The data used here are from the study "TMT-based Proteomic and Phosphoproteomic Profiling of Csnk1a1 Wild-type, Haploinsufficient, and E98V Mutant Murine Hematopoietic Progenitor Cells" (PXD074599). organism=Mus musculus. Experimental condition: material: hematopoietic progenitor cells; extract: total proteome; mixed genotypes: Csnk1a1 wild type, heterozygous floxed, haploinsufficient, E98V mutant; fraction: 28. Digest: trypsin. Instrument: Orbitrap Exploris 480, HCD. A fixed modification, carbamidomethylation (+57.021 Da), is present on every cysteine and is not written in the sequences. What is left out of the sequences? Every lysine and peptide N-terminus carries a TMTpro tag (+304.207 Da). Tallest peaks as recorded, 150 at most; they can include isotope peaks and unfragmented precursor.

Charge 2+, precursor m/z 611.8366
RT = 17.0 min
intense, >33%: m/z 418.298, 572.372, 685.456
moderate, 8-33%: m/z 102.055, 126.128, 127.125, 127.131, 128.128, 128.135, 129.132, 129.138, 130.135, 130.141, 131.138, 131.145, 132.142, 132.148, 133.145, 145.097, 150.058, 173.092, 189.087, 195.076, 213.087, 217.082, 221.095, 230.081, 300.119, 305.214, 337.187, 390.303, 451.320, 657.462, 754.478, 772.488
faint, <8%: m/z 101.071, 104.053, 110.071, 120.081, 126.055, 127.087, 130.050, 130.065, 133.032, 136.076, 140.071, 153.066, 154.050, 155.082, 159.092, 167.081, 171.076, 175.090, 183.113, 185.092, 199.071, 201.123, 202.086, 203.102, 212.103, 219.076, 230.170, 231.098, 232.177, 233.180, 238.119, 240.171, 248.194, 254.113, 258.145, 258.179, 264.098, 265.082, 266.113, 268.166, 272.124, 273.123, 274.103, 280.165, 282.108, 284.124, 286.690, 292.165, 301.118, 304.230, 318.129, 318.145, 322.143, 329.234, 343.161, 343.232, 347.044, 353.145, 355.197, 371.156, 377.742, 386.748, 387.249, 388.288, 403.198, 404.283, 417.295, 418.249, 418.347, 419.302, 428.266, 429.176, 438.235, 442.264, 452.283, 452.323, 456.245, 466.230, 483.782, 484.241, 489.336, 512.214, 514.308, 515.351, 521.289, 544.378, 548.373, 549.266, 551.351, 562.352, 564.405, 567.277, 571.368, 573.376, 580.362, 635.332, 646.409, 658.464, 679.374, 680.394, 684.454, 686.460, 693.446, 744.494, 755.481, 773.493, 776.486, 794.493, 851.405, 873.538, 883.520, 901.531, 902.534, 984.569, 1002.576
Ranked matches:
* LPGISETAM	0.99
Modified residues: only the fixed ones; Molecular formula: C47[13C]7H92N10[15N]2O17S; Calculated monoisotopic mass: 1221.6600 Da; Error: -1.1 ppm; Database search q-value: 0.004; Taxon: Mus musculus; Measured neutral mass: 1221.659 Da; Termini: one end was not made by the enzyme
Interpreted peaks:
- b1, 418.298
- b3, 572.372
- b4, 685.456
- int. SET-18, 300.119
- y1, 150.058
- a4, 657.462
- a1, 390.303
- E immonium, 102.055
- tag reporter, 130.141
- b5, 772.488
- tag reporter, 133.145
- tag reporter, 132.142
- tag reporter, 131.145
- b5-18, 754.478
- tag reporter, 129.138
- int. SE, 217.082
- tag reporter, 131.138
- tag reporter, 130.135
- whole tag, 305.214
- tag reporter, 127.131
- int. TA, 173.092
- tag reporter, 132.148
- int. TA-28, 145.097
- tag reporter, 126.128
- int. SE-28, 189.087
- y2, 221.095
- int. ET-18, 213.087
- tag reporter, 129.132
- tag reporter, 128.135
- tag reporter, 127.125
- tag reporter, 128.128
- b6, 901.531
- int. SE-18, 199.071
- int. PG, 155.082
- b3 isotope, 573.376
- b4 isotope, 686.460
- b1 isotope, 419.302
- M immonium, 104.053
- int. SET, 318.129
- int. PG-28, 127.087
- int. PGIS, 355.197
- int. PGI, 268.166
- b7-18, 984.569
- b2, 515.351
- int. PGISE, 484.241
- b6-18, 883.520
- b5-18 isotope, 755.481
- int. IS-18, 183.113
- int. ET, 231.098
- a4 isotope, 658.464
- int. IS, 201.123
- a6, 873.538
- b5 isotope, 773.493
- a5, 744.494
- a3, 544.378
- y3, 322.143
- b6 isotope, 902.534
- b7, 1002.576
- int. ET-28, 203.102
- int. GIS, 258.145